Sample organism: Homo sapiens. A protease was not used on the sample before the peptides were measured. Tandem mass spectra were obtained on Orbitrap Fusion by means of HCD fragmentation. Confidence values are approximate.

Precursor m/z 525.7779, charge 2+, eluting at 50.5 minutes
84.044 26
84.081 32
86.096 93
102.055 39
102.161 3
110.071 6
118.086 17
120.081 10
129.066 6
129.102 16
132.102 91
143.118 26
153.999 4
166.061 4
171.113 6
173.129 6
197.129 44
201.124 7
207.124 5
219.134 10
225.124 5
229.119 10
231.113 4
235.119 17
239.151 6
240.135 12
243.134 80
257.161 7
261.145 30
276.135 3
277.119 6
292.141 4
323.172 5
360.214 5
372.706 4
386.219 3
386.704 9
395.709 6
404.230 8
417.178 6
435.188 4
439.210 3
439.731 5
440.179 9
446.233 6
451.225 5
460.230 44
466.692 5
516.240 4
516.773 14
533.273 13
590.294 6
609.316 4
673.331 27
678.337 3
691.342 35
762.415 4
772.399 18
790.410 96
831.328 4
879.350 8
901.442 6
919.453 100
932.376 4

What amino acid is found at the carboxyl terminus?
Leucine or isoleucine (L/I)

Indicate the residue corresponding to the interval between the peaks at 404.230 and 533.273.
The observed gap, 129.043, agrees with the residue mass of glutamate (E), 129.043.

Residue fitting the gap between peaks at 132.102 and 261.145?
The observed gap, 129.043, agrees with the residue mass of glutamate (E), 129.043.

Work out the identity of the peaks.
| m/z | ion |
|---|---|
| 132.102 | y1 |
| 261.145 | y2 |
| 360.214 | y3 |
| 257.161 | b2 |
| 404.230 | b3 |
| 533.273 | b4 |
| 590.294 | b5 |
| 691.342 | b6 |
| 790.410 | b7 |
| 395.709 | b7++ |
| 919.453 | b8 |
| 460.230 | b8++ |
| 243.134 | y2-H2O |
| 239.151 | b2-H2O |
| 240.135 | b2-NH3 |
| 386.219 | b3-H2O |
| 673.331 | b6-H2O |
| 772.399 | b7-H2O |
| 386.704 | b7-H2O++ |
| 901.442 | b8-H2O |
| 451.225 | b8-H2O++ |
| 762.415 | a7 |
| 516.773 | precursor-H2O++ |
| 173.129 | TV-CO internal |
| 201.124 | TV internal |
| 229.119 | VE internal |
| 276.135 | QF internal |
| 277.119 | FE internal |
| 435.188 | FEGT internal |
| 84.044 | imm. E-H2O |
| 84.081 | imm. K-NH3 |
| 86.096 | imm. L/I |
| 102.055 | imm. E |
| 120.081 | imm. F |

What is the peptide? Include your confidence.
KQFEGTVEI
How sure: 0.99
Runners-up: none in contention